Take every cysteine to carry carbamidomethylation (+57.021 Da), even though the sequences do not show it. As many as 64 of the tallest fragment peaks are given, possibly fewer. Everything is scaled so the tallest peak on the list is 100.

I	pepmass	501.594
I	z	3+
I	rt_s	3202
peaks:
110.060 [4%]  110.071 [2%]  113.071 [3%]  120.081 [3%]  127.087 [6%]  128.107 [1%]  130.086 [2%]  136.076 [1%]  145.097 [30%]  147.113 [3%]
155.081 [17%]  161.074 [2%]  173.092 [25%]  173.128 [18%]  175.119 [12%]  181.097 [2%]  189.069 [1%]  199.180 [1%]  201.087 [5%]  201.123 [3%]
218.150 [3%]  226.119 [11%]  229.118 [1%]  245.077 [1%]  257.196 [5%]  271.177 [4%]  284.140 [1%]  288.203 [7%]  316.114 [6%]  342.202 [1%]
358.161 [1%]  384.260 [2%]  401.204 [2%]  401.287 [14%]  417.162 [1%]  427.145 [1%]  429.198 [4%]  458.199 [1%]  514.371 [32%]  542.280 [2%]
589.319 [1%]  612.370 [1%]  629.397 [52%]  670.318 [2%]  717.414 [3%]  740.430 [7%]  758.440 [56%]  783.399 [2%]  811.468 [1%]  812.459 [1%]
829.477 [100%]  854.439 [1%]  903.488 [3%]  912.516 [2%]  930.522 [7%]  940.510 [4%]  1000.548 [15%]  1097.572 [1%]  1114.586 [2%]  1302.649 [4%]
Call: TVGMNPWKEEIAK
Estimated probability: 90%
Theoretical neutral mass: 1501.7599 Da
Cleavages seen: 8 of 12
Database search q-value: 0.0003
Order not fixed by the main ion series: T1-V2, G3-M4, E9-I11
Explained peaks: 147.113 y(1) +K, 218.150 y(2) +A, 589.319 y(5) +EEI, 717.414 y(6) +K, 903.488 y(7) +W, 1000.548 y(8) +P, 1114.586 y(9) +N, 1302.649 y(11) +GM, 201.123 b(2) +TV, 130.086 y(1)-NH3, 1097.572 y(9)-NH3, 670.318 b(12)-NH3++, 173.128 a(2)
Likely interfering peptide: ATAEDIIIR, 2+, precursor 501.28. Ions: 173.092 b(2), 175.119 y(1), 288.203 y(2), 401.287 y(3), 514.371 y(4), 629.397 y(5), 758.440 y(6), 829.477 y(7), 930.522 y(8)

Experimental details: The proteins were cleaved with trypsin. Spectrometer: Orbitrap Exploris 480.